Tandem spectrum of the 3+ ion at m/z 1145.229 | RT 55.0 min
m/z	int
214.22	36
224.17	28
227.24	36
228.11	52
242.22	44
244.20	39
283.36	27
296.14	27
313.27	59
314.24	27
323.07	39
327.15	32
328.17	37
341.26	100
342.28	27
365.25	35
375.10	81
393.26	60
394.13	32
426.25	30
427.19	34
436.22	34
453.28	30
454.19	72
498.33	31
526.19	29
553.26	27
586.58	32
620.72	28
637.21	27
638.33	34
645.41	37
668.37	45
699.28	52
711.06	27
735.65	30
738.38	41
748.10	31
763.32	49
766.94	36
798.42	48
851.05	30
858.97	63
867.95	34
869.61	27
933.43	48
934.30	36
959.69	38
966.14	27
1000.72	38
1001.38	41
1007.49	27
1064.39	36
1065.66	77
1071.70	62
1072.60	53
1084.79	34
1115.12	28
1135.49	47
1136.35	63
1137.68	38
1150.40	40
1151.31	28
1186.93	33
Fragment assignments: y3 at 375.10, y7 at 763.32, y9 at 933.43, y10 at 1064.39, y11 at 1135.49, y17²⁺ at 851.05, y25²⁺ at 1186.93, b21²⁺ at 1001.38, a3 at 228.11, y21-NH3²⁺ or y21-H2O²⁺ at 1007.49, y9+i at 934.30
Plausible peptides:
#1 TPGHPEFGHTAGVDATTGPLGQGIAMAVGM[Oxidation]AIAER (90%)
PTMs: oxidation on M30 | Chemical formula: C147H233N43O48S2 | Calculated mass: 3432.6555 Da | Share of listed intensity explained: 19% | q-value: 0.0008 | Source protein: Transketolase (tkt, P45694)

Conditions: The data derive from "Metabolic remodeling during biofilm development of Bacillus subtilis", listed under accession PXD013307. Taxonomy: Bacillus subtilis subsp. subtilis NCIB 3610 = ATCC 6051 = DSM 10. Experimental condition: strain: NCIB 3610; material: pellicle biofilm cells; time: 32 h. The protease here was trypsin. Fragmented by HCD. Fragment masses are of low resolution, good to about 0.5 m/z.